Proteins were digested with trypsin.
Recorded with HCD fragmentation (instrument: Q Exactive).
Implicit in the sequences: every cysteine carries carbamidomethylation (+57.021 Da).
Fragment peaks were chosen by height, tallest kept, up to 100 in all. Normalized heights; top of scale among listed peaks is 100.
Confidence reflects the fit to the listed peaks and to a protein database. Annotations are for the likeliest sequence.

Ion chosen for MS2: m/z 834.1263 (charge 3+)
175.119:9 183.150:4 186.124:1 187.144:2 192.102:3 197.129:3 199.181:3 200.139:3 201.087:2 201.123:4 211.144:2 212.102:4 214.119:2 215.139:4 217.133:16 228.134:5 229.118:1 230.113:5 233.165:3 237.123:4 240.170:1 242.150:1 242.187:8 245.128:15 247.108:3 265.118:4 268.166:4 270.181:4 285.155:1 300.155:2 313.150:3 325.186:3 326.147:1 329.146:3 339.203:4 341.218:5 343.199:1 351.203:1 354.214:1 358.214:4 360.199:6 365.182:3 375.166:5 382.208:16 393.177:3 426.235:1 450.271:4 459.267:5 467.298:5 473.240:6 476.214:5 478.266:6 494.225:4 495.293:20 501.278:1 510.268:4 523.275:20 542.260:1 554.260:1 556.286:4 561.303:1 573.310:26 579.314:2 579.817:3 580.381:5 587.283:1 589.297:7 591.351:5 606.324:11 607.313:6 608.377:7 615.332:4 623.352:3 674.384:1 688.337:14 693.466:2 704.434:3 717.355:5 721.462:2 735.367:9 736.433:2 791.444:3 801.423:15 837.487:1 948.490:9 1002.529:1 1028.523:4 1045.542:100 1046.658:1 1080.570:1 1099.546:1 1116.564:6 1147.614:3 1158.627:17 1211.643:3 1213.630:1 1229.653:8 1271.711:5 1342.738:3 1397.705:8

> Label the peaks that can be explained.
y1	175.119
y3	360.199
y4	459.267
y5	573.310
y6	688.337
y7	801.423
y8	948.490
y9	1045.542
y9++	523.275
y10	1158.627
y10++	579.817
y11	1271.711
b2	265.118
b3	393.177
b4	494.225
b5	607.313
b6	735.367
b9	1002.529
b10	1116.564
b11	1229.653
b12	1342.738
y5-NH3	556.286
y9-NH3	1028.523
b2-H2O	247.108
b3-H2O	375.166
b4-H2O	476.214
b5-H2O	589.297
b6-H2O	717.355
b10-NH3	1099.546
b11-H2O	1211.643
a2	237.123
a3	365.182
a5	579.314
int IP-CO	183.150
int NV-CO	186.124
int TL-CO	187.144
int TL-H2O	197.129
int LN-CO	200.139
int ID-CO	201.123
int IP	211.144
int TQ-H2O	212.102
int NV	214.119
int TL	215.139
int PF-CO	217.133
int LN	228.134
int ID	229.118
int TQ	230.113
int LQ	242.150
int PF	245.128
int PGL	268.166
int GLN	285.155
int QTL-H2O	325.186
int DNV	329.146
int LQP	339.203
int LNL	341.218
int QTL	343.199
int IPF	358.214
int PGLN	382.208
int PFID	473.240
int PGLNL	495.293
int PFIDN	587.283
int PGLNLI	608.377

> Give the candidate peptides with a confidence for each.
YTQTLQPGLNLIIPFIDNVGQR (very strong, 99%)